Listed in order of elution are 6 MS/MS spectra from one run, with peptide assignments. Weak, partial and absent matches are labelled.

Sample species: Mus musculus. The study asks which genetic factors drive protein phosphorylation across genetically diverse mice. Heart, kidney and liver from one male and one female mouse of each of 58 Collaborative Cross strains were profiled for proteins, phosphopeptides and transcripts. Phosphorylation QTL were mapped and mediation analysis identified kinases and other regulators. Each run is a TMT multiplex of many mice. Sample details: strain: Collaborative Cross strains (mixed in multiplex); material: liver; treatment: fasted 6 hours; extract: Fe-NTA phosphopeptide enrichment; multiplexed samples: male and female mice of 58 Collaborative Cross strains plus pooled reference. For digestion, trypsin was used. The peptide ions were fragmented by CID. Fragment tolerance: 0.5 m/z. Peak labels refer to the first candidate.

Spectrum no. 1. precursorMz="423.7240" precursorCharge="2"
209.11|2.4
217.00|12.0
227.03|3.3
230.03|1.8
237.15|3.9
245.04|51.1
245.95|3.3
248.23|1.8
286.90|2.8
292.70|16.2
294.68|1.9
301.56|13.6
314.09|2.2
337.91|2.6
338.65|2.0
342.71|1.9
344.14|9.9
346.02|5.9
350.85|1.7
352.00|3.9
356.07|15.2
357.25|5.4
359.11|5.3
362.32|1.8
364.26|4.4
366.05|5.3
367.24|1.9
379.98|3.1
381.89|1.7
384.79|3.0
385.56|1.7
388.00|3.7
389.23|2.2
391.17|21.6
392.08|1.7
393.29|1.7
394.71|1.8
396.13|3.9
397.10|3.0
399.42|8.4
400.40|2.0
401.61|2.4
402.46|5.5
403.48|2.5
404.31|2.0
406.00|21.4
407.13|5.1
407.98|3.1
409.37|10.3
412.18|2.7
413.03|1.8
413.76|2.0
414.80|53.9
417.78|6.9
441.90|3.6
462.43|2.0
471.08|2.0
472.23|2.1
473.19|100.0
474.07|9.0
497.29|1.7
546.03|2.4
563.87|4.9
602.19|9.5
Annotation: no assignments
Sequences that fit: unidentified
Precursor neutral mass: 845.433 Da

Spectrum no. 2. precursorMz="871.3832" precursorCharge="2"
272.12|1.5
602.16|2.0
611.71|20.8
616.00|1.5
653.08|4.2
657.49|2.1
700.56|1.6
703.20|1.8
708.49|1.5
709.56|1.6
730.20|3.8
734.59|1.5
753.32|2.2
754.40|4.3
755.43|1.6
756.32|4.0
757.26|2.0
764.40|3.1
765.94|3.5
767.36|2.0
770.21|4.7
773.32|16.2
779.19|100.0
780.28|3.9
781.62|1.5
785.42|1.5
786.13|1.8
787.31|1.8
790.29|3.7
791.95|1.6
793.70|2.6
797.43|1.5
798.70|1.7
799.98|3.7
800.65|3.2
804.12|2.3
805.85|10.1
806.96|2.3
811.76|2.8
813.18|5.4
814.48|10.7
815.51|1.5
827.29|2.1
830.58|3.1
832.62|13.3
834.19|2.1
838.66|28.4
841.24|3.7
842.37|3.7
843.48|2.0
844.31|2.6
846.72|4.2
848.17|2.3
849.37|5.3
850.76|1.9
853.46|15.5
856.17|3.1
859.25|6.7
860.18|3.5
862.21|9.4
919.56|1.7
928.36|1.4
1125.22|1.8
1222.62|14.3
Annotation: 773.32 y9; 844.31 y10 +A; 1222.62 y14; 611.71 y14²⁺; 779.19 y17²⁺ +PGT[+79.9663]; 756.32 y9-NH3; 827.29 y10-NH3; 765.94 y18-H3PO4²⁺; 805.85 y18-H2O²⁺; 862.21 prec-H2O²⁺; 757.26 y9-NH3 isotope
Sequences that fit:
1. [+42.0106]-AAPGT[+79.9663]PPPSASGGGGGEPR (very likely, 85%)
Chemical formula: C69H109N22O29P | Precursor mass error: +2.9 ppm | Taxon: Mus musculus | Precursor neutral mass: 1740.752 Da | Order taken from the database: A1-A2, P3-T5, P6-S9, S11-R19

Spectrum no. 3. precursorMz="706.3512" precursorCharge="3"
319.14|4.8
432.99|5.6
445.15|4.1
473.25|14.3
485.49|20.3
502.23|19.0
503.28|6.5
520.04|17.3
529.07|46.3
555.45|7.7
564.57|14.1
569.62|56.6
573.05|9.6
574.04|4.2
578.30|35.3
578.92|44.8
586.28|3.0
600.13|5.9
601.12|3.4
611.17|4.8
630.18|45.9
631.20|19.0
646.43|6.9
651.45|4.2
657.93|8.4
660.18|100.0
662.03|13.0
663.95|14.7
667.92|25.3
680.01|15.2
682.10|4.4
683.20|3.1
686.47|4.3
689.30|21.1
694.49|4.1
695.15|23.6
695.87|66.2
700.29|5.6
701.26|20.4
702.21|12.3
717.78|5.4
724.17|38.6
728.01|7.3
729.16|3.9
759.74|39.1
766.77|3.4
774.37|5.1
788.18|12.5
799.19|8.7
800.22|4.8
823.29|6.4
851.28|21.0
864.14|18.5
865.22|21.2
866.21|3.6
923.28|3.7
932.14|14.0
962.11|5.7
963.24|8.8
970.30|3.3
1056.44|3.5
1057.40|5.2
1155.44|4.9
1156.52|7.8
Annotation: 319.14 y3 +GSR; 600.13 y6 +GGS[+79.9663]; 799.19 y9 +AGA; 689.30 y15²⁺; 1056.44 b9; 529.07 b9²⁺; 578.30 b10²⁺ +V; 660.18 b11²⁺ +Y; 695.87 b12²⁺ +A; 724.17 b13²⁺ +G; 759.74 b14²⁺ +A; 788.18 b15²⁺ +G; 445.15 y5-H3PO4; 502.23 y6-H3PO4; 630.18 y8-H3PO4; 701.26 y9-H3PO4; 432.99 y10-H3PO4²⁺; 569.62 b10-H2O²⁺; 851.28 b17-H3PO4²⁺; 923.28 b19-H3PO4²⁺; 485.49 b2 or b8²⁺; 564.57 y19-H3PO4³⁺ or b3-H2O; 503.28 y6-H3PO4 isotope; 631.20 y8-H3PO4 isotope; 800.22 y9 isotope
Sequences that fit:
1. [+229.1629]-VRPASSAASVYAGAGGS[+79.9663]GSR (likely, 80%)
2. [+229.1629]-VRPASSAASVYAGAGGSGS[+79.9663]R (long shot, 15%)
Same sequence; the site is what is uncertain.
Taxon: Mus musculus | Precursor neutral mass: 2116.032 Da

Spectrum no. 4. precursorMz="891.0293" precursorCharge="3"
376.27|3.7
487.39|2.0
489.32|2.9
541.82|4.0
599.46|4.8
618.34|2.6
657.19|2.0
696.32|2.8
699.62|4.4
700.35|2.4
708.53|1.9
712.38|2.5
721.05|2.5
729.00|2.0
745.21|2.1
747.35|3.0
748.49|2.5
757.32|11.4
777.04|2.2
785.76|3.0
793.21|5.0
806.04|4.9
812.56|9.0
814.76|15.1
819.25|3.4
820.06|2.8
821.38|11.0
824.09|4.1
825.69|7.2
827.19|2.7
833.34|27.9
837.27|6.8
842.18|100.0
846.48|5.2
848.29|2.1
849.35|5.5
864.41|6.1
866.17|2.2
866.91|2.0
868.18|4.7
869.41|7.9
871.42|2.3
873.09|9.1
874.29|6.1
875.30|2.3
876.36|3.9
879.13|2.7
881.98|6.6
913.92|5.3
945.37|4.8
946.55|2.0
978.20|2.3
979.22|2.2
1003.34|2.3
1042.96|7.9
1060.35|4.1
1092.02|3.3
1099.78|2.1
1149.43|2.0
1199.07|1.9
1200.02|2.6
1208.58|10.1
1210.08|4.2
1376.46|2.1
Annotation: no assignments
Sequences that fit: unidentified
Precursor neutral mass: 2670.066 Da

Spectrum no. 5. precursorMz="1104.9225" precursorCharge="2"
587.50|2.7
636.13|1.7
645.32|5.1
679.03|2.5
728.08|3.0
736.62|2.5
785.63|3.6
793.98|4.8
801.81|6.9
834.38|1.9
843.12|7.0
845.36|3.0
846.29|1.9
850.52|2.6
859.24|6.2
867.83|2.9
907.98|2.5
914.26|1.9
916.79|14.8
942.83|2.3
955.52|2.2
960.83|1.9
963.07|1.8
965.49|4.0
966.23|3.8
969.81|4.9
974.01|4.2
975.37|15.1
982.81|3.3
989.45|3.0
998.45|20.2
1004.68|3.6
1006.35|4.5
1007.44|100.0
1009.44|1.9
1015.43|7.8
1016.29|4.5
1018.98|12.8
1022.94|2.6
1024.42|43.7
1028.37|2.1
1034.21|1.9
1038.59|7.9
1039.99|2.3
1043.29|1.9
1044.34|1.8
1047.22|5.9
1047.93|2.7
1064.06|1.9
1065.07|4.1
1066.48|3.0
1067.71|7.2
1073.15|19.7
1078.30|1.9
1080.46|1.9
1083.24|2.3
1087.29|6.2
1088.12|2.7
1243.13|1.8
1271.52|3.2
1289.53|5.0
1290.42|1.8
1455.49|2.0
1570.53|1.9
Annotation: no assignments
Sequences that fit: unidentified
Precursor neutral mass: 2207.830 Da

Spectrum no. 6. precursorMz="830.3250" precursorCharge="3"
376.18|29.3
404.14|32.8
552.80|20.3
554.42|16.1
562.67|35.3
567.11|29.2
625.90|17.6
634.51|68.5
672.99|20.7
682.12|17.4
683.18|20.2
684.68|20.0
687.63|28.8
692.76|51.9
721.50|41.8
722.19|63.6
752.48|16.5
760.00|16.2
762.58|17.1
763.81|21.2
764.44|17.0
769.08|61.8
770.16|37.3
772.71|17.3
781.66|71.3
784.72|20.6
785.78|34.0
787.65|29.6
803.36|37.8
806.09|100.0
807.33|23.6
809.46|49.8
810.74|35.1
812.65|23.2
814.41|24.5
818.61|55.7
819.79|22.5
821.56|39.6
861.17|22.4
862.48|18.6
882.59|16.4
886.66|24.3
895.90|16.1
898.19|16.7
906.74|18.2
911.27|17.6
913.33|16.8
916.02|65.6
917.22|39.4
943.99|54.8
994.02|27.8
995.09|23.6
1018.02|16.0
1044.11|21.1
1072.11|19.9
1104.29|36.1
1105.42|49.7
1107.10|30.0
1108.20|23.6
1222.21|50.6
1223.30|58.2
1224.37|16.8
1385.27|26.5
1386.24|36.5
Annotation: 404.14 y4; 567.11 y5 +Y; 682.12 y6 +D; 769.08 y7 +S; 916.02 y8 +M[+15.9949]; 1104.29 y10 +GM; 552.80 y10²⁺; 634.51 y11²⁺ +Y; 806.09 y14²⁺ +DLD; 1107.10 b7; 1222.21 b8 +D; 1385.27 b9 +Y; 722.19 b10²⁺ +G; 787.65 b11²⁺ +M; 1072.11 b16²⁺; 898.19 y8-H2O; 861.17 b5-H2O or b12²⁺; 994.02 b6 or b15-H3PO4²⁺; 770.16 y7 isotope; 1108.20 b7 isotope
Sequences that fit:
1. [+229.1629]-S[+79.9663]M[+15.9949]GYDDLDYGMM[+15.9949]SDYGTAR (likely, 80%)
2. [+229.1629]-S[+79.9663]M[+15.9949]GYDDLDYGM[+15.9949]MSDYGTAR (long shot, 10%)
3. [+229.1629]-SM[+15.9949]GY[+79.9663]DDLDYGMM[+15.9949]SDYGTAR (long shot, 10%)
Same sequence; the site is what is uncertain.
Precursor neutral mass: 2487.953 Da